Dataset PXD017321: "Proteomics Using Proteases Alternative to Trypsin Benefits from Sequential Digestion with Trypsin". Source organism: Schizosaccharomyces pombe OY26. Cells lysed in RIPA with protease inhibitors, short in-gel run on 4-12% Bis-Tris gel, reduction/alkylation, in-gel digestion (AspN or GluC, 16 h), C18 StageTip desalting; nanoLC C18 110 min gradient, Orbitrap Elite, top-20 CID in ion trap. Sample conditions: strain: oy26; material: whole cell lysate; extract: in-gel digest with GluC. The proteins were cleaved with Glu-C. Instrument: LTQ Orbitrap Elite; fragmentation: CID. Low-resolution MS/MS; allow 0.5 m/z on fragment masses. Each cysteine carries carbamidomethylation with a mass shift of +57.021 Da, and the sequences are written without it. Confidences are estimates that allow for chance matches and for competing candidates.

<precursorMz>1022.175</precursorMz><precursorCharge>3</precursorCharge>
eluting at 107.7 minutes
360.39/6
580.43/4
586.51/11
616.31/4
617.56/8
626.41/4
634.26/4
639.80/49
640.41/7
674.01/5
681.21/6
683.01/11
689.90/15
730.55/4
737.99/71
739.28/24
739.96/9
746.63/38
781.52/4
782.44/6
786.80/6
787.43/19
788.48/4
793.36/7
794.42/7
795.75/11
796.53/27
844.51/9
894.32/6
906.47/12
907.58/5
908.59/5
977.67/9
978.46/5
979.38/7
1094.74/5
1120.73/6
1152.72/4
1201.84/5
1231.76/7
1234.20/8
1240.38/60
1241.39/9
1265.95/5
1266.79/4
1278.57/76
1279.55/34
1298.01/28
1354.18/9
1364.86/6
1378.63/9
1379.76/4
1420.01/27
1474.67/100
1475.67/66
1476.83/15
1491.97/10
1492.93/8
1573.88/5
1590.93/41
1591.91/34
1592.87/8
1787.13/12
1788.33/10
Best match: LIMLDPYYRVNLVPVPSDSQTSQHYE - very strong, 99%
Mods: none
Share of listed intensity explained: 69%
Cleavages seen: 10 of 25
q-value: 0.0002
Organism: Schizosaccharomyces pombe
Fragment matches:
- b(5), 586.51
- y(11)^2, 639.80
- y(13)^2, 737.99
- b(12)^2, 746.63
- b(13)^2, 795.75
- b(15)^2, 894.32
- y(8), 979.38
- b(21)^2, 1201.84
- y(21)^2, 1240.38
- y(11), 1278.57
- y(11) 13C, 1279.55
- y(22)^2, 1298.01
- y(23)^2, 1354.18
- b(11), 1378.63
- b(11) 13C, 1379.76
- y(24)^2, 1420.01
- y(13), 1474.67
- y(13) 13C, 1475.67
- b(12), 1491.97
- b(12) 13C, 1492.93
- b(13), 1590.93
- b(13) 13C, 1591.91
- b(15), 1787.13